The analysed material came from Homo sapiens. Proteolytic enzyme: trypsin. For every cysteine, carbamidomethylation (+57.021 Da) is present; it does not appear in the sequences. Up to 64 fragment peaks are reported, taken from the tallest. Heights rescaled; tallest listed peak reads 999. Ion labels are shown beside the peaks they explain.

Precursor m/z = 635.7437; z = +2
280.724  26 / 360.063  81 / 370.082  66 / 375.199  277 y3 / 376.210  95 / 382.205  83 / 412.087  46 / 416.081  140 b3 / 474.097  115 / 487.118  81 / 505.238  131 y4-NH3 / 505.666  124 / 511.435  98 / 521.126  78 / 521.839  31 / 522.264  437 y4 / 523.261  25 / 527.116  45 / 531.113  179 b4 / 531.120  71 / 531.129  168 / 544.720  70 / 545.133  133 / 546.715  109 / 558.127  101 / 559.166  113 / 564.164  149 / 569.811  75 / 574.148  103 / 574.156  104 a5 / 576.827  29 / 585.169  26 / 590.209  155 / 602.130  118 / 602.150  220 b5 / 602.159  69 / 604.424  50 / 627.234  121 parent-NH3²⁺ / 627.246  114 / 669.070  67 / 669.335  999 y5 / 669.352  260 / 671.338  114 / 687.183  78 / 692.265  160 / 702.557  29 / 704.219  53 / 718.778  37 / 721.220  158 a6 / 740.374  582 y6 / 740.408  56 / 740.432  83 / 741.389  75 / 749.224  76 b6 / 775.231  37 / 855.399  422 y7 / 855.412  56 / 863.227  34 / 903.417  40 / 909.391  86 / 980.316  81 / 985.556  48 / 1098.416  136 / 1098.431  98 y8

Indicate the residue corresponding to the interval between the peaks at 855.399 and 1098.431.
The difference is 243.032, which corresponds to tyrosine (Y) with phosphorylation, residue mass 243.030.

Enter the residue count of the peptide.
The peptide has 10 residues.

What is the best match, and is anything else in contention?
1. GDY[+79.9663]DAFFEAR (99%)

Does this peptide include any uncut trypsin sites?
Missed sites: 0.

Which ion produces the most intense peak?
The peak at m/z 669.335 is y5: the last 5 residues (FFEAR), charge 1+.

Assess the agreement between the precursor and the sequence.
Calculated m/z: 635.7424; error: +2.0 ppm.